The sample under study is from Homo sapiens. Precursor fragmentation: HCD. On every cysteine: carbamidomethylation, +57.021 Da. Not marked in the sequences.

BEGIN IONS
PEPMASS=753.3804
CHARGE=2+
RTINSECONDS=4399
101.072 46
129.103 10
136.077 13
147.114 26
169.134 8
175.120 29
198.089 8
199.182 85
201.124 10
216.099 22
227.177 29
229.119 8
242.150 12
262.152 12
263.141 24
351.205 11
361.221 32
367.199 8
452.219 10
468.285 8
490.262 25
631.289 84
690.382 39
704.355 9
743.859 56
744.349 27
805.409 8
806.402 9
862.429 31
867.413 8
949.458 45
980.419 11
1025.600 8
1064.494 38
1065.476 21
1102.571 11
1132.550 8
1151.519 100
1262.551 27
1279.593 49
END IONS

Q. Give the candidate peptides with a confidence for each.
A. LIQSDSGDSIEVSR
Conf.: 0.99

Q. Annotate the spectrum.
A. 101.072: imm. Q, 175.120: y1, 198.089: QS-H2O internal, 199.182: a2, 201.124: SI internal, 216.099: QS internal, 227.177: b2, 229.119: EV internal, 242.150: IQ internal, 262.152: y2, 361.221: y3, 490.262: y4, 631.289: y12-H2O(2+), 690.382: y6, 805.409: y7, 862.429: y8, 949.458: y9, 1064.494: y10, 1151.519: y11, 1262.551: y12-NH3, 1279.593: y12